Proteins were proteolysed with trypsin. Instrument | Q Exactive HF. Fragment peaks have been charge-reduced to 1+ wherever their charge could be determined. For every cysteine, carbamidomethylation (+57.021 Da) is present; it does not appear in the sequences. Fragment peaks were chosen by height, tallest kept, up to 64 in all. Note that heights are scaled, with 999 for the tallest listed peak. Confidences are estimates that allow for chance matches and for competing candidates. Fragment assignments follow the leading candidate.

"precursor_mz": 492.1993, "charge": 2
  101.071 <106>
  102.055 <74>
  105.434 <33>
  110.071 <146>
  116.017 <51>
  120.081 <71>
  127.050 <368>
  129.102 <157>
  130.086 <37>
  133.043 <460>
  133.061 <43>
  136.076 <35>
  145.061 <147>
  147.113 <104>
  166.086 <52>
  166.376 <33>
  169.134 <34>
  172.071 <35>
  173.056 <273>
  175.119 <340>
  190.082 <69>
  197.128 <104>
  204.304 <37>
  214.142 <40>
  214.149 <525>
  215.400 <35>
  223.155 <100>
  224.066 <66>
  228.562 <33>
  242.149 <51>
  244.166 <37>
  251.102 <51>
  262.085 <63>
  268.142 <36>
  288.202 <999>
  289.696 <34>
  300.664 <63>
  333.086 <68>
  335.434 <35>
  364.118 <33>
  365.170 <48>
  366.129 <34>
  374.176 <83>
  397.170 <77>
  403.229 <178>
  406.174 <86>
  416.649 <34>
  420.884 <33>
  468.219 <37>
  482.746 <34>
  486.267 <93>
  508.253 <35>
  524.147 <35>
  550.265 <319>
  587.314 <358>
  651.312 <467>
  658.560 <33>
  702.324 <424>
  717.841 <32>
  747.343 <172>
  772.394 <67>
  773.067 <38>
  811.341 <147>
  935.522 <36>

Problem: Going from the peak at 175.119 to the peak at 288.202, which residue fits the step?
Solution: Between the peaks lies a gap of 113.083, matching leucine or isoleucine (L/I), for which the residue mass is 113.084.

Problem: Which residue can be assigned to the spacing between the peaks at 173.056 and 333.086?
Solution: The gap comes to 160.030. The residue that fits is cysteine (C) with carbamidomethylation, residue mass 160.031.

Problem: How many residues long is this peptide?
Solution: The peptide is 8 residues long.

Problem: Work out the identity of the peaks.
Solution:
175.119: y1 +R
288.202: y2 +I
403.229: y3 +D
550.265: y4 +M[+15.9949]
651.312: y5 +T
811.341: y6 +C
406.174: y6^2
173.056: b2 +GD
333.086: b3 +C
486.267: y4-CH4SO
587.314: y5-CH4SO
747.343: y6-CH4SO
374.176: y6-CH4SO^2
397.170: y6-H2O^2
145.061: a2
364.118: int TM[+15.9949]D
524.147: int DCTM[+15.9949]
133.043: C(cam) immonium

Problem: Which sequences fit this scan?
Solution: GDCTM[+15.9949]DIR
Reliability: 99%

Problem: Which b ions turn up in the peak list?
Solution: b2 and b3.

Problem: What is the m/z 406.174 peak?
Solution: At m/z 406.174 the ion is y6^2, which denotes the last 6 residues (CTMDIR), charge 2+.

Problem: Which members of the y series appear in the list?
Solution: y1, y2, y3, y4, y5 and y6.

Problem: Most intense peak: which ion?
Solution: Identity of m/z 288.202: y2 - the last 2 residues (IR), charge 1+.